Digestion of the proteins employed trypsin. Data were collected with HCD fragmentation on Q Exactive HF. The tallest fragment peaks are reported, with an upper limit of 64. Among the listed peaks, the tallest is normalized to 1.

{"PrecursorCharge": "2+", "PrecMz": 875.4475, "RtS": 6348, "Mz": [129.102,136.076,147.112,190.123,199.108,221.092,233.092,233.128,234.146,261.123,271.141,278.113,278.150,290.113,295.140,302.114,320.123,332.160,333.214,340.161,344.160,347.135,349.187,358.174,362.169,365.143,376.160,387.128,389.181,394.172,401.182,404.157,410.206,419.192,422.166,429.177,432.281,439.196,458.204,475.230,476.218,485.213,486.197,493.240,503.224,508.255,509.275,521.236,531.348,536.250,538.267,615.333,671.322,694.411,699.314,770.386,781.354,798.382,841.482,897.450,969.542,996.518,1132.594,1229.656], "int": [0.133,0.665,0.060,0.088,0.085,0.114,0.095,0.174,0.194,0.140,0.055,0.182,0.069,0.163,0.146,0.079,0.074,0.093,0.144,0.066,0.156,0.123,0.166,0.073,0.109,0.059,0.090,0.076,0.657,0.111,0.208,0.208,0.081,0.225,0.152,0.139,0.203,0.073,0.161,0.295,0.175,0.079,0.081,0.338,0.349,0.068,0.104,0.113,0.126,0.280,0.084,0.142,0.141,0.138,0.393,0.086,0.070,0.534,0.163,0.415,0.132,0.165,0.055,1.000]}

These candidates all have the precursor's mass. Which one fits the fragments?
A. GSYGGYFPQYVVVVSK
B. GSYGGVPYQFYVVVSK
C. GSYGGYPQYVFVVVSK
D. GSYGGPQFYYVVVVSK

GSYGGVPYQFYVVVSK (B). Matched b and y ions: 7 for A, 15 for B, 7 for C and 7 for D.

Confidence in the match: 0.99
Peak assignments:
mz,ion
147.112,y1 +K
234.146,y2 +S
333.214,y3 +V
432.281,y4 +V
531.348,y5 +V
694.411,y6 +Y
841.482,y7 +F
969.542,y8 +Q
1132.594,y9 +Y
1229.656,y10 +P
615.333,y10^2+
365.143,b4
422.166,b5 +G
521.236,b6 +V
781.354,b8 +PY
129.102,y1-H2O
290.113,b3-H2O
347.135,b4-H2O
404.157,b5-H2O
503.224,b6-H2O
394.172,a5
493.240,a6
278.113,int(YGG)
389.181,int(PYQ)
410.206,int(FYV)
439.196,int(YQF)
509.275,int(FYVV)
536.250,int(PYQF)
538.267,int(QFYV)
699.314,int(PYQFY)
798.382,int(PYQFYV)
136.076,Imm-Y